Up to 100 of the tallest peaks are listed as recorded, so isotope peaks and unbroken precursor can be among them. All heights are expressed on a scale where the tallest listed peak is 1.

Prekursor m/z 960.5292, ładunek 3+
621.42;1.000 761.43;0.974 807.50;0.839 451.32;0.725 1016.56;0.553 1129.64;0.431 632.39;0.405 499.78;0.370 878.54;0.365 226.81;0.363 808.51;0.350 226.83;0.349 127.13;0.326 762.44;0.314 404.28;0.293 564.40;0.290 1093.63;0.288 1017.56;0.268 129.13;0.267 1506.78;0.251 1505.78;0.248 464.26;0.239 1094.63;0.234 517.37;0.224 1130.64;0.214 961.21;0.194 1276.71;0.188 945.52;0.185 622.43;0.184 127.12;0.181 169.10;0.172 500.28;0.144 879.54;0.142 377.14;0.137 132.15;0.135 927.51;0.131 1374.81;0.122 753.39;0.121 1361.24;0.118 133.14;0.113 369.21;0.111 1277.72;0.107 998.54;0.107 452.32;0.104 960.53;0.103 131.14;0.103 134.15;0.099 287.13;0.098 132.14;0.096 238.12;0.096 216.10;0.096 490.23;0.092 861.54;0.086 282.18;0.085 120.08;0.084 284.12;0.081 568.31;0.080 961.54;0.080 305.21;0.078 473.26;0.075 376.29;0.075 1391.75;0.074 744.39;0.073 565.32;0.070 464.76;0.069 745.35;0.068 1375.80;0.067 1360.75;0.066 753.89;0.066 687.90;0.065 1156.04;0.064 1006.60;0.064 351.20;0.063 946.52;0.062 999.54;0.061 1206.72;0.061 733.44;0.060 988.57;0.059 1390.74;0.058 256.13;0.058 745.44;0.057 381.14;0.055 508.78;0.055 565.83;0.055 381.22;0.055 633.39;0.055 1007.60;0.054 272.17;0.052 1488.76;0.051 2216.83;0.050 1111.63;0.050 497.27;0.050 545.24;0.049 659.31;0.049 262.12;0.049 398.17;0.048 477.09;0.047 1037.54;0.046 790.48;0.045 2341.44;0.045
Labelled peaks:
m/z 451.32: y1 +K[+304.2071]
m/z 564.40: y2 +L
m/z 621.42: y3 +G
m/z 807.50: y4 +W
m/z 878.54: y5 +A
m/z 1006.60: y6 +Q
m/z 1093.63: y7 +S
m/z 1206.72: y8 +I
m/z 1374.81: y10 +PA
m/z 687.90: y10(2+)
m/z 404.28: b1 +[+304.2071]-V
m/z 517.37: b2 +I
m/z 632.39: b3 +D
m/z 761.43: b4 +E
m/z 945.52: b6 +PS
m/z 1016.56: b7 +A
m/z 1129.64: b8 +L
m/z 1276.71: b9 +F
m/z 1390.74: b10 +N
m/z 1505.78: b11 +D
m/z 790.48: y4-NH3
m/z 927.51: b6-H2O
m/z 998.54: b7-H2O
m/z 1111.63: b8-H2O
m/z 376.29: a1
m/z 733.44: a4
m/z 988.57: a7
m/z 960.53: p(3+)
m/z 169.10: int(PA)
m/z 216.10: int(SQ)
m/z 238.12: int(PSA-H2O)
m/z 256.13: int(PSA)
m/z 262.12: int(FN)
m/z 282.18: int(PAI)
m/z 284.12: int(DPA)
m/z 287.13: int(SQA)
m/z 369.21: int(PSAL)
m/z 377.14: int(FND)
m/z 398.17: int(NDPA)
m/z 490.23: int(LFND)
m/z 497.27: int(PAISQ)
m/z 568.31: int(PAISQA)
m/z 120.08: Imm-F
m/z 305.21: intact tag
m/z 127.12: reporter ion
m/z 127.13: reporter ion
m/z 129.13: reporter ion
m/z 131.14: reporter ion
m/z 132.14: reporter ion
m/z 132.15: reporter ion
m/z 133.14: reporter ion
m/z 134.15: reporter ion
m/z 452.32: y1+i
m/z 622.43: y3+i
m/z 633.39: b3+i
m/z 762.44: b4+i
m/z 808.51: y4+i
m/z 879.54: y5+i
m/z 946.52: b6+i
m/z 999.54: b7-H2O+i
m/z 1007.60: y6+i
m/z 1017.56: b7+i
m/z 1094.63: y7+i
m/z 1130.64: b8+i
m/z 1277.72: b9+i
m/z 1375.80: y10+i
m/z 1391.75: b10+i
m/z 1506.78: b11+i
Matches:
- [+304.2071]-VIDEPSALFNDPAISQAWGLK[+304.2071] - 0.99
Matched intensity: 80%
Source protein: Serine protease/subtilase (Bd1283, Q6MNH2)
Residues: 68-88
Organism: Bdellovibrio bacteriovorus
Observed mass: 2878.566 Da
Residues whose order the peaks leave open: P5-S6, P12-A13

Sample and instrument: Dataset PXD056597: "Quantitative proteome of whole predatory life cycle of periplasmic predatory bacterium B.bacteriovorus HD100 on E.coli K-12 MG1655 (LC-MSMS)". The sample was sourced from Bdellovibrio bacteriovorus HD100. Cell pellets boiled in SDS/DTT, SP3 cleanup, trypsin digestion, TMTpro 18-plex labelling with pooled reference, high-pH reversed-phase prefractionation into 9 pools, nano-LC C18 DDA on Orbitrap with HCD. Sample conditions: strain: HD100 and K-12 MG1655; material: cell pellet; genotype: wild type; medium: Ca/HEPES buffer. Proteolysis was carried out with trypsin. Mass spectrometer: Orbitrap Fusion Lumos.